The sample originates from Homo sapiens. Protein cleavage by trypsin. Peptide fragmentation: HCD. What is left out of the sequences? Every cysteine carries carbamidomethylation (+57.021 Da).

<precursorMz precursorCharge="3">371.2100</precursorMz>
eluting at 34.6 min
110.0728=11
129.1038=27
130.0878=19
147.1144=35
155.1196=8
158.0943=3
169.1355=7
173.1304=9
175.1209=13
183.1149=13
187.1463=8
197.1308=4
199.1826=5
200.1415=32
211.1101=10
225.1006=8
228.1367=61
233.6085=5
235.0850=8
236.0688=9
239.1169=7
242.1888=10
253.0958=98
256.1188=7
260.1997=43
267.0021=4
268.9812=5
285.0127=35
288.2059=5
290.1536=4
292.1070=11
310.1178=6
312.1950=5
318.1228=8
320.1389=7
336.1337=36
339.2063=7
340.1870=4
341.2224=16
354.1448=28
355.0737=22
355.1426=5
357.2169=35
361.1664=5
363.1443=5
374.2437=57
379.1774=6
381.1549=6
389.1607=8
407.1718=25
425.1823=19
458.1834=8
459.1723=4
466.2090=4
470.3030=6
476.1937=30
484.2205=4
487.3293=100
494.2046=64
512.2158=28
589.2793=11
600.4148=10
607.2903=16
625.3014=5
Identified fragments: y1 +K (147.1144), y2 +L (260.1997), y3 +N (374.2437), y4 +L (487.3293), y5 +L (600.4148), b2 +DH (253.0958), b3 +T (354.1448), b4 +A (425.1823), b5 +S (512.2158), b6 +L (625.3014), y1-H2O (129.1038), y1-NH3 (130.0878), y2-H2O (242.1888), y3-NH3 (357.2169), y4-NH3 (470.3030), b2-H2O (235.0850), b3-H2O (336.1337), b4-H2O (407.1718), b5-H2O (494.2046), b6-H2O (607.2903), a2 (225.1006), a5 (484.2205), LN-CO internal (200.1415), LN internal (228.1367), HT internal (239.1169), LLN internal (341.2224), imm. H (110.0728)
ID: DHTASLLNLK
Confidence: high
Mods: none | Taxon: Homo sapiens | Measured neutral mass: 1110.608 Da | Stretches of unproven order: D1-H2